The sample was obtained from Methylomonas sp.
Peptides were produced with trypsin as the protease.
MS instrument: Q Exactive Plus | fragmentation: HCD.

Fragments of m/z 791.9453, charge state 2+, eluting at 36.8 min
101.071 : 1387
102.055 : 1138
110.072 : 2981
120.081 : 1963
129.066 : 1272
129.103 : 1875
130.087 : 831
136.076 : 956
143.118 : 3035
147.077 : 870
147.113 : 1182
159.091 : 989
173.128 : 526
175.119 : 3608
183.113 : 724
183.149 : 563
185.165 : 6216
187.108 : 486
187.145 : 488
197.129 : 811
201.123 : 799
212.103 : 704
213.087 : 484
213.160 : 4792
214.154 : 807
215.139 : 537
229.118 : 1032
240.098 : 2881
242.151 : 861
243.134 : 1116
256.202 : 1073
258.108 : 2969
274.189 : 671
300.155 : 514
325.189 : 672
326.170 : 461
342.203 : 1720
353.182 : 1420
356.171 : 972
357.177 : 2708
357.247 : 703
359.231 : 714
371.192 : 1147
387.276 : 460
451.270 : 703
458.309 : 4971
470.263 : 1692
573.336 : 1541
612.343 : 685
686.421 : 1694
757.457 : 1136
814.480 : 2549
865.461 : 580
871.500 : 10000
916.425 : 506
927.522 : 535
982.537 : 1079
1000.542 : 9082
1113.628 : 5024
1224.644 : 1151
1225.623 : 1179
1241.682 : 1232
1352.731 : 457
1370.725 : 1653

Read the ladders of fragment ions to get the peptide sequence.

Precursor neutral mass is 1581.876 Da (m/z 791.9453, charge state 2+).

In the y series, reading runs from the C-terminus and begins at water plus a proton (19.018):
y1 175.119: +156.101 = R
y2 274.189: +99.070 = V
y3 387.276: +113.087 = L/I
y4 458.309: +71.033 = A
y5 573.336: +115.027 = D
y6 686.421: +113.085 = L/I
y7 757.457: +71.036 = A
y8 814.480: +57.023 = G
y9 871.500: +57.020 = G
y10 1000.542: +129.042 = E
y11 1113.628: +113.086 = L/I
y12 1241.682: +128.054 = Q
y13 1370.725: +129.043 = E
From the final y ion to the full peptide (MH+): 212.16 = a gap, perhaps L/I + V

b series, read from the N-terminus, beginning at a proton (1.007):
b2 213.160: +212.153 = a gap, perhaps L/I + V
b3 342.203: +129.043 = E
b4 470.263: +128.060 = Q

Together the steps give <212.153>EQLEGGALDALVR, with each open stretch written as its mass. Leu and Ile weigh the same, so both are written L.

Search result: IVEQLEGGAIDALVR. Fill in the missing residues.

IV accounts for the 212.153 gap (calc. 212.152).
The whole peptide comes to 1581.873 Da, against 1581.876 measured.

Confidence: 0.99
Peak assignments:
y1+ 175.119
y2+ 274.189
y3+ 387.276
y4+ 458.309
y5+ 573.336
y6+ 686.421
y7+ 757.457
y8+ 814.480
y9+ 871.500
y10+ 1000.542
y11+ 1113.628
y12+ 1241.682
y13+ 1370.725
b2+ 213.160
b3+ 342.203
b4+ 470.263
y10-H2O+ 982.537
y12-H2O++ 612.343
a2+ 185.165
internal-GA 129.066
internal-VE-CO 201.123
internal-QL-CO 214.154
internal-LE-CO 215.139
internal-VE 229.118
internal-EQ-H2O 240.098
internal-QL 242.151
internal-LE 243.134
internal-EQ 258.108
internal-LEG 300.155
internal-EQL-H2O 353.182
internal-VEQ 357.177
internal-EQL 371.192
Q immonium 101.071
E immonium 102.055